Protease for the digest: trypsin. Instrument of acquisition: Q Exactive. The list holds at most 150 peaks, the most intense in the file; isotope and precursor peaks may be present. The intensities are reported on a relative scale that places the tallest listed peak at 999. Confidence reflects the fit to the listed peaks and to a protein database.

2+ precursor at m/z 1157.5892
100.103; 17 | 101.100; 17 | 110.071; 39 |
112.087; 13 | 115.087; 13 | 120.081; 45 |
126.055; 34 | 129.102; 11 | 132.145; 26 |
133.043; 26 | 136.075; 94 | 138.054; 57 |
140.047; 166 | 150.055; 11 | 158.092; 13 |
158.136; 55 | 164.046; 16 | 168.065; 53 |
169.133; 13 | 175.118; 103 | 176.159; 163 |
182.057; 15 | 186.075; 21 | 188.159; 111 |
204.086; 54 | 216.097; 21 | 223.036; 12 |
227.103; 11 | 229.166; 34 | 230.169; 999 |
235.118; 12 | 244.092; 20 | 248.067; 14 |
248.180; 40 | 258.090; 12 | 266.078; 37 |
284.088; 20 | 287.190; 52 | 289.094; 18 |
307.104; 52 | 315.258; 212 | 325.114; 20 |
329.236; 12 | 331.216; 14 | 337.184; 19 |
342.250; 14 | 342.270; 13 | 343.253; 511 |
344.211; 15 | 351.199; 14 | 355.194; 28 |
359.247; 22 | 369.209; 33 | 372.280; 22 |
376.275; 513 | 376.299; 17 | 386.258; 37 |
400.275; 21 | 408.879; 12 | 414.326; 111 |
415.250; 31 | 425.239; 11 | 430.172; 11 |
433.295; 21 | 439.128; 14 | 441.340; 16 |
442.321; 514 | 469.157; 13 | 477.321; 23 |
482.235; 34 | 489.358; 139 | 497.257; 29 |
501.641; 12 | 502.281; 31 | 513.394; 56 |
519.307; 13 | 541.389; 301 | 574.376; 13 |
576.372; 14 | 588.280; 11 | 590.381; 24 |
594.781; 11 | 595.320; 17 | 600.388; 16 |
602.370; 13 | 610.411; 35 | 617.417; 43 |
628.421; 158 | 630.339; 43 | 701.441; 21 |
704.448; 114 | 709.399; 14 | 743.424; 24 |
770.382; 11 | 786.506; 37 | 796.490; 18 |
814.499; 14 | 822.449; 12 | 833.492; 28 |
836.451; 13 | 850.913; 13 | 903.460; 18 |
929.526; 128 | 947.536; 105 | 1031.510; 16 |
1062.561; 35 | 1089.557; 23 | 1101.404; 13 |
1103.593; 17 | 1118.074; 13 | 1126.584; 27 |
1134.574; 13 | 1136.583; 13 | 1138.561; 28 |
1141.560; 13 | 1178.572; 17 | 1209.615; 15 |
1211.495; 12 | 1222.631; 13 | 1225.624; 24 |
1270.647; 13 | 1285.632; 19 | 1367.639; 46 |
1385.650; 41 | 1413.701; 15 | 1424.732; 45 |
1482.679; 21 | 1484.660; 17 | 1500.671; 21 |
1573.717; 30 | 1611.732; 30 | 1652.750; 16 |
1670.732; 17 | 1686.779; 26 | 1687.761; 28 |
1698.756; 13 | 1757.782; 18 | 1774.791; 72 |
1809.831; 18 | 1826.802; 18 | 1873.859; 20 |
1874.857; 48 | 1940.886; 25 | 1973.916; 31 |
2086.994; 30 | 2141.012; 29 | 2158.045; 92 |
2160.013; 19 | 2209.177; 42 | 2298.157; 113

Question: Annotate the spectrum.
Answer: y1 +K(tmt) at 376.275 | y2 +I at 489.358 | y3 +Q at 617.417 | y4 +S at 704.448 | y5 +E at 833.492 | y6 +N at 947.536 | y7 +D at 1062.561 | y8 +Y at 1225.624 | y9 +C(cam) at 1385.650 | y10 +D at 1500.671 | b1 +(tmt)-L at 343.253 | b2 +V at 442.321 | b3 +V at 541.389 | b4 +S at 628.421 | b5 +W at 814.499 | b6 +D at 929.526 | b7 +C(cam) at 1089.557 | b9 +YD at 1367.639 | y1-NH3 at 359.247 | y3-NH3 at 600.388 | y10-H2O at 1482.679 | b4-H2O at 610.411 | b5-H2O at 796.490 | a1 at 315.258 | a2 at 414.326 | a3 at 513.394 | a5 at 786.506 | int. SQ at 216.097 | int. NE at 244.092 | int. DC(cam)Y at 439.128 | immonium C(cam) at 133.043 | immonium Y at 136.075 | tag ion at 230.169

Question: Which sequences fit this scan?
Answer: (tmt)-LVVSWDC(cam)YDNESQIK(tmt) (confidence 0.99)

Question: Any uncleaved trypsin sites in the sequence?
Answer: Missed cleavages: none.